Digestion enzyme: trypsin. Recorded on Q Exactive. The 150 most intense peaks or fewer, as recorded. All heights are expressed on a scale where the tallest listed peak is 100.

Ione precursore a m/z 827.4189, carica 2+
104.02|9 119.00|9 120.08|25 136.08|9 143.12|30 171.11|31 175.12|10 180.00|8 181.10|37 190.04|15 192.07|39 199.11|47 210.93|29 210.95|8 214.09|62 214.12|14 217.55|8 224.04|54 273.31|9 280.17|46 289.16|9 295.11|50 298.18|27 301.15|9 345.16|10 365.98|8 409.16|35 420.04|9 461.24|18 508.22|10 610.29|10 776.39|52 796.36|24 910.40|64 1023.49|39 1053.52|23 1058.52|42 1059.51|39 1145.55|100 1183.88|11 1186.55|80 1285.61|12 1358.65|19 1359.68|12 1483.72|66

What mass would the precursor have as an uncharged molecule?
In daltons, 1652.823, from (m/z − 1.00728) × 2.

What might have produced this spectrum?
AVPTVYLNGESFGSGR 0.99

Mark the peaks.
175.12 y1
610.29 y6
796.36 y8
910.40 y9
1023.49 y10
1186.55 y11
1285.61 y12
1483.72 y14
171.11 b2
143.12 a2
280.17 int. VPT-H2O
298.18 int. VPT
461.24 int. PTVY
120.08 imm(F)
136.08 imm(Y)

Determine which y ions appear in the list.
y1, y6, y8, y9, y10, y11, y12 and y14.

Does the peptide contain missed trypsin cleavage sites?
Zero.

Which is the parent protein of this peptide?
NADH dehydrogenase (ahpF, P42974), residues 169 to 184.

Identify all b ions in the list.
b2.